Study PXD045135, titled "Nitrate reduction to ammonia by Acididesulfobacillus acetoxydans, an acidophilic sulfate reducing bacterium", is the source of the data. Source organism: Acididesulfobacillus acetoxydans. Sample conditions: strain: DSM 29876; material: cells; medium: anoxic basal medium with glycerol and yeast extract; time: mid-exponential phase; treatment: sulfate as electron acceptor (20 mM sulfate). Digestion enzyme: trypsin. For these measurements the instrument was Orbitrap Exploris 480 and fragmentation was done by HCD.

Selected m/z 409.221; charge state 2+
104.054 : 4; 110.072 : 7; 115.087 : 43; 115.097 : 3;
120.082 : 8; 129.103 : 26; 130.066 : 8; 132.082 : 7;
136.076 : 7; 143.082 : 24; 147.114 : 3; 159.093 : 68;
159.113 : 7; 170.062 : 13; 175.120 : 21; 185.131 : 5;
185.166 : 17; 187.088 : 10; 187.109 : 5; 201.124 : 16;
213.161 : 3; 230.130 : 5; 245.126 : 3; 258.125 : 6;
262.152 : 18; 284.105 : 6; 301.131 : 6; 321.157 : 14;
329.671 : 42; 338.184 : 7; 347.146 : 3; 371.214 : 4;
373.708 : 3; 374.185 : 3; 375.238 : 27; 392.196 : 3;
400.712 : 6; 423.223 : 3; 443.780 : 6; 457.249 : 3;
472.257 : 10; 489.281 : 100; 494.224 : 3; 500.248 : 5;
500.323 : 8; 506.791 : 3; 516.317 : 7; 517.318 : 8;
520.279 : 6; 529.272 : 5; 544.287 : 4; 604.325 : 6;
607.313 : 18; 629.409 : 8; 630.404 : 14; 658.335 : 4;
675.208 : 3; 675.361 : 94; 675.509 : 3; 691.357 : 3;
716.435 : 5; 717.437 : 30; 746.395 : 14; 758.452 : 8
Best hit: AAWNLSR (very strong)
Modifications: none; Formula: C36H56N12O10; Monoisotopic mass: 816.4242 Da; Share of listed intensity explained: 61%; Bond coverage: 6 of 6; Taxon: Acididesulfobacillus acetoxydans; Measured neutral mass: 816.427 Da
What each peak is:
m/z 489.281: y4+
m/z 675.361: y5+
m/z 159.093: W immonium
m/z 115.087: a2+
m/z 329.671: y5-NH3++
m/z 375.238: y3+
m/z 143.082: b2+
m/z 175.120: y1+
m/z 262.152: y2+
m/z 201.124: int LS
m/z 746.395: y6+
m/z 472.257: y4-NH3+
m/z 338.184: y5++
m/z 400.712: parent-NH3++
m/z 258.125: int AW
m/z 301.131: int WN
m/z 230.130: int AW-CO
m/z 658.335: y5-NH3+
m/z 245.126: y2-NH3+